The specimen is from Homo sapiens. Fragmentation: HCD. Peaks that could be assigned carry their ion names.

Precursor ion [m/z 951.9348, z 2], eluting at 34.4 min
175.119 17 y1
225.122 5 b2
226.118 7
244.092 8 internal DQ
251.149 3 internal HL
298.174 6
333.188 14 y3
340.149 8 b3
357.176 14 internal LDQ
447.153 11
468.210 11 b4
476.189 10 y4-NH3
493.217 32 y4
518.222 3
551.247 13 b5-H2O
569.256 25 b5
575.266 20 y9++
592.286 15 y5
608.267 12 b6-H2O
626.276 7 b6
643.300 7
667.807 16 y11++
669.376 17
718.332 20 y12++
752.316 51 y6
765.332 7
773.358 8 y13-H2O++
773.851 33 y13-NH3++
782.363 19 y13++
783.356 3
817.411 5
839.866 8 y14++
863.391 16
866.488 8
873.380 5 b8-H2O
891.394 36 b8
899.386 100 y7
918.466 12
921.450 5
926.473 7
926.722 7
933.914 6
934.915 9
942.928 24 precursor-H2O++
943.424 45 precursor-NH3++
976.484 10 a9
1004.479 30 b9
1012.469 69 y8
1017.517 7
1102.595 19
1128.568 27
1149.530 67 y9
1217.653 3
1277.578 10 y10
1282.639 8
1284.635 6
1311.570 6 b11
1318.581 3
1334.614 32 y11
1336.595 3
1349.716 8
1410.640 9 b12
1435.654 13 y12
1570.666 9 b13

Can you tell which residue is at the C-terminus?
Arginine, symbol R.

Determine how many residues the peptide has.
A total of 16 residues.

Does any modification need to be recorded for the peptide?
Yes, the peptide carries cyclisation to pyroglutamate on the N-terminus, carbamidomethylation on C11 and carbamidomethylation on C13.

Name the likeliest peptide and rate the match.
(-17.03)-QLDQTGQHLFC(+57.02)VC(+57.02)GTR (0.99)

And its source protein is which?
Transducin beta-like protein 3 (TBL3, Q12788), residues 31 to 46.